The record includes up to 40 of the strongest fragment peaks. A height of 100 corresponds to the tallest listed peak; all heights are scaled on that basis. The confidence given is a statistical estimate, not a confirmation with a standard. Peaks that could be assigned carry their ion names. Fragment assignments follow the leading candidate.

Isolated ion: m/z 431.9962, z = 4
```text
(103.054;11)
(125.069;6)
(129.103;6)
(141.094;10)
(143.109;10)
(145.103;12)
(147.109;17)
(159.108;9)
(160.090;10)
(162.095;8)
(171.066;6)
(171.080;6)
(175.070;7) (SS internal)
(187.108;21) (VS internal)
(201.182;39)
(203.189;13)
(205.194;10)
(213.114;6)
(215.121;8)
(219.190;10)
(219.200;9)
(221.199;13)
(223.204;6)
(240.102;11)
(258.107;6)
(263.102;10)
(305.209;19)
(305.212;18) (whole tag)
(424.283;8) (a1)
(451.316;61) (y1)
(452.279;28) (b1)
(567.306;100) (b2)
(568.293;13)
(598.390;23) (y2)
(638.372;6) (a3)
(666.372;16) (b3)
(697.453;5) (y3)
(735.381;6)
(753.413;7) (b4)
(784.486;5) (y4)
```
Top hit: (+304.21)-FDVSSTSVFK(+304.21) (confidence 99%)
Molecular formula: C65[13C]14H125N17[15N]2O23; Theoretical neutral mass: 1723.9606 Da; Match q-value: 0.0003; From protein: Protein Niban 2 (Niban2, Q8R1F1); Protein positions: 421-430; Taxon: Mus musculus; Observed mass: 1723.956 Da; Residues the ladder does not order: S5-T6

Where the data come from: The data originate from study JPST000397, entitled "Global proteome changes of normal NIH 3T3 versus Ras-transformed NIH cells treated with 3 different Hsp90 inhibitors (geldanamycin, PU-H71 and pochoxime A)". Species sampled: Mus musculus. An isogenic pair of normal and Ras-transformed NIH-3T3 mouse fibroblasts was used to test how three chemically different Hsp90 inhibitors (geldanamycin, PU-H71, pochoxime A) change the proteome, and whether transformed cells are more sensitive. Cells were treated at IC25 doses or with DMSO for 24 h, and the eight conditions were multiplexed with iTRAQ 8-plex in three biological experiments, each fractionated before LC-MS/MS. Recorded for this sample: material: cultured fibroblast cells; time: 24 h treatment; medium: DMEM with 10% fetal bovine serum; mixed in run: normal NIH-3T3 and Ras-transformed NIH-3T3 cells treated with vehicle (DMSO), geldanamycin, PU-H71 or pochoxime A. Cleaved with trypsin. The instrument in this experiment was TripleTOF 5600.